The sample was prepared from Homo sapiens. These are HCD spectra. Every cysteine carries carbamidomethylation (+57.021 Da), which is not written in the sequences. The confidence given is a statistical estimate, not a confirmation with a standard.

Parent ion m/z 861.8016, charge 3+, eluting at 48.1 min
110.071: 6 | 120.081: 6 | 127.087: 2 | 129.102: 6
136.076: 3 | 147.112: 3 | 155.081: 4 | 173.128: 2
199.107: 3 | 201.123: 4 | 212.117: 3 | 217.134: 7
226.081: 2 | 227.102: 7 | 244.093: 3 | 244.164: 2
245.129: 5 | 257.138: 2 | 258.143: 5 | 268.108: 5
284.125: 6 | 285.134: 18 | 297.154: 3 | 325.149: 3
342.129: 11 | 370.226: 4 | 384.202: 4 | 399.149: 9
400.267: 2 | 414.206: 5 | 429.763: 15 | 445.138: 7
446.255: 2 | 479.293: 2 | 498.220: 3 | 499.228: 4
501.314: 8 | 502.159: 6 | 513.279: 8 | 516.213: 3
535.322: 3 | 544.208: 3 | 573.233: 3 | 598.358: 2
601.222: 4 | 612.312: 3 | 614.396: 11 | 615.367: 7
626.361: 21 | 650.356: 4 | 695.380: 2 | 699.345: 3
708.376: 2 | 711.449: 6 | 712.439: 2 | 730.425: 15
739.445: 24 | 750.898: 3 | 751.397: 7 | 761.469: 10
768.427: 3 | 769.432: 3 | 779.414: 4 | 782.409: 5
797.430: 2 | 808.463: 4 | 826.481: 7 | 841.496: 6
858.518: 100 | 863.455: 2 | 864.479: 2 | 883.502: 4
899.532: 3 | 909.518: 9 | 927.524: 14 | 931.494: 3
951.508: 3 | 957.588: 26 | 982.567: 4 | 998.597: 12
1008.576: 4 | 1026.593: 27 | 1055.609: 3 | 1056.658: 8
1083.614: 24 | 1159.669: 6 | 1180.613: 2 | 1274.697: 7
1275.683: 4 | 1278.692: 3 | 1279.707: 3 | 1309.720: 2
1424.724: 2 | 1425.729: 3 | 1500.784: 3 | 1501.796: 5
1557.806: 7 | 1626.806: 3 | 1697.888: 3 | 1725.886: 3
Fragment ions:
y7	858.518
b10	1026.593
y8	957.588
y7^2+	429.763
a10	998.597
internal-PED	342.129
y5	614.396
y6	761.469
internal-GPED	399.149
y9	1056.658
y4	501.314
y13	1557.806
internal-PEDC	502.159
y7-17	841.496
internal-GPE	284.125
imm(F)	120.081
y1-18	129.102
internal-TVG	258.143
y13^2+	779.414
b10-18	1008.576
b16	1725.886
b15	1626.806
y1	147.112
a16	1697.888
y2	244.164
y8^2+	479.293
b16^2+	863.455
y3	400.267
Top hit: RAEVLISTVGPEDCVVPFLTRPK
Confidence in the match: 0.80
Competing matches: RAEVLISTGVPEDCVVPFLTRPK (prob. 0.15)
Two adjacent residues could be the other way round.
Neutral mass: 2582.383 Da